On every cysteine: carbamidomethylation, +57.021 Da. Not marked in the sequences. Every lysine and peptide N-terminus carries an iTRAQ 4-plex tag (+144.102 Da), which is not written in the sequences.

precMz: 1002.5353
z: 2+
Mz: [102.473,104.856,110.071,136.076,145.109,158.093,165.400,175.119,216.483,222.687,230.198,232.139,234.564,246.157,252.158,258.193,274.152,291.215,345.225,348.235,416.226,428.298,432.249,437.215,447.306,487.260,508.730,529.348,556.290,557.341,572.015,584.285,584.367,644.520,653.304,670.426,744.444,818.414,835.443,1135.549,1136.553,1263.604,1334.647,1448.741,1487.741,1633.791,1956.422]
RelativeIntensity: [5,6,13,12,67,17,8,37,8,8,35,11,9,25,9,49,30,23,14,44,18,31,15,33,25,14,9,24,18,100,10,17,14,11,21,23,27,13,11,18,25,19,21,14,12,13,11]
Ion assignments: {"y1+": 175.119, "y2+": 246.157, "y8+": 835.443, "y11+": 1135.549, "y12+": 1263.604, "y13+": 1334.647, "y16+": 1633.791, "b1+": 258.193, "b3+": 428.298, "b4+": 557.341, "b5+": 670.426, "y1-NH3+": 158.093, "y8-NH3+": 818.414, "a1+": 230.198, "a4+": 529.348, "imm Y": 136.076, "tag ion": 145.109, "y11+ 13C": 1136.553}
Candidate sequences:
1. LLGEIAQGNENYAGIAAR | 0.99
Mods: only the fixed ones; Molecular formula: C84[13C]3H142N25[15N]O28; Theoretical neutral mass: 2003.0558 Da; Mass error: +0.1 ppm; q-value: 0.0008; From protein: Talin-1 (Tln1, P26039); Taxon: Mus musculus; Order not fixed by the main ion series: G8-E10, N11-A16

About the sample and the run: Source organism: Mus musculus. Conditions of this sample: material: sperm; itraq mix: Cmtm4 knockout and wild type. The proteins had been digested by trypsin. Run on Q Exactive.